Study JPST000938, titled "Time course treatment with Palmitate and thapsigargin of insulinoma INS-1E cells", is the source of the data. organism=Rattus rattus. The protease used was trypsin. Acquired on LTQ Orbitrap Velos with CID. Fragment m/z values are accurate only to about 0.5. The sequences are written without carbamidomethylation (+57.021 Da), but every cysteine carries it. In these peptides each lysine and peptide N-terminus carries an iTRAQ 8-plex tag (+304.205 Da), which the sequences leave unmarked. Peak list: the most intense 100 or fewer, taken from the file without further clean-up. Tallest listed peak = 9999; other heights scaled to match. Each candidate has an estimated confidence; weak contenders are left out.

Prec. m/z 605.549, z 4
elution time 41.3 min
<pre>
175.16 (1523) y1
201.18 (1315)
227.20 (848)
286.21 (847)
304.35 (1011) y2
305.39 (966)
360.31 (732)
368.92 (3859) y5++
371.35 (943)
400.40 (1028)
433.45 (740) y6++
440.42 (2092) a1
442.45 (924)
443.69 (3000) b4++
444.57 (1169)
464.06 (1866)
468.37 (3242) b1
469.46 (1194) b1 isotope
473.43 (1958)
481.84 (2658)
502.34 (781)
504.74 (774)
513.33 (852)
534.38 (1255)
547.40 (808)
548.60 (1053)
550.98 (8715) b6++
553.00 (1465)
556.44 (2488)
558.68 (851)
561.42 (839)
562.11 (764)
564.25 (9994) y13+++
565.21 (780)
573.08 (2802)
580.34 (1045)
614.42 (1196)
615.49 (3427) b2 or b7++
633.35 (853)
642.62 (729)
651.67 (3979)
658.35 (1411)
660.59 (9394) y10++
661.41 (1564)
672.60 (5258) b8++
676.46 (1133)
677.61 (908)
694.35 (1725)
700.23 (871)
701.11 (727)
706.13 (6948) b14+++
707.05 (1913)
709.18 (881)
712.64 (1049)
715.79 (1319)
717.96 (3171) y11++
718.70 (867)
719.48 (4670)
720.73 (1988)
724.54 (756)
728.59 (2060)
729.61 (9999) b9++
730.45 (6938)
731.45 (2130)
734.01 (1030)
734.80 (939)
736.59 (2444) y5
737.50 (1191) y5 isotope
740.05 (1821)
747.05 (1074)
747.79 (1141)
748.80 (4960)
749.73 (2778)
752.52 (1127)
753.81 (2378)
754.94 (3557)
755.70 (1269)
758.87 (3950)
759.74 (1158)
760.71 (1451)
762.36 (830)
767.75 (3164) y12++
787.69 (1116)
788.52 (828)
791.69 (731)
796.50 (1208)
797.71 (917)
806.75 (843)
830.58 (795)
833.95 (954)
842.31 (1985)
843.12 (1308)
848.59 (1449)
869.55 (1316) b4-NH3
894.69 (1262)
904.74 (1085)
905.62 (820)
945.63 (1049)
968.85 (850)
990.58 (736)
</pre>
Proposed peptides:
#1 YFDRVDENNPEYLRER [good]
Formula: C99[13C]7H159N30[15N]O34; Share of listed intensity explained: 41%; Backbone bonds with an ion: 11 of 15; Protein match: Alpha-adducin (Add1, Q63028); Residues: 24-39; Observed mass: 2418.167 Da; Order not fixed by the main ion series: F2-D3, E7-N8, Y12-R14